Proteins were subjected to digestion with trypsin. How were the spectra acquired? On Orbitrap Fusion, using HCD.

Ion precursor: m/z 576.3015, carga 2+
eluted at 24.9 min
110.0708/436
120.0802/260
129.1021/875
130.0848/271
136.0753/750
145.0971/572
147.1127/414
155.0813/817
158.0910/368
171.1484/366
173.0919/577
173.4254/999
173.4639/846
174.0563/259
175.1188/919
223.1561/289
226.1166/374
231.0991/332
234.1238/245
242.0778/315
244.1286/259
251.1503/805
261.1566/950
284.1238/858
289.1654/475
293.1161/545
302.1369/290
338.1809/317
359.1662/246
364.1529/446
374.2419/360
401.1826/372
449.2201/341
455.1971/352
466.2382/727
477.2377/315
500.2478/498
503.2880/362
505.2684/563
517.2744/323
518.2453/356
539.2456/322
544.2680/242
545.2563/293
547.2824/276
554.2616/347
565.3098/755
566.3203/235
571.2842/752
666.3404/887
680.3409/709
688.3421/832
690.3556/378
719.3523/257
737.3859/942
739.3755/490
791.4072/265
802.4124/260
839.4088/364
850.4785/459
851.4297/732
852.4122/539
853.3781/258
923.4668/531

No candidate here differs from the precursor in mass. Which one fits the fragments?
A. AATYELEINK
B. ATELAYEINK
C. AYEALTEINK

The answer is B, ATELAYEINK. b and y ions matched in the spectrum: 6 for A, 9 for B and 5 for C.

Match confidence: confident
Peak annotations:
- y1-H2O, 129.1021
- y1-NH3, 130.0848
- immonium Y, 136.0753
- a2, 145.0971
- y1, 147.1127
- b2-H2O, 155.0813
- b2, 173.0919
- y2-NH3, 244.1286
- y2, 261.1566
- b3-H2O, 284.1238
- b3, 302.1369
- int(AYE), 364.1529
- y3, 374.2419
- int(ELAY), 477.2377
- y4, 503.2880
- y5, 666.3404
- y6, 737.3859
- y7, 850.4785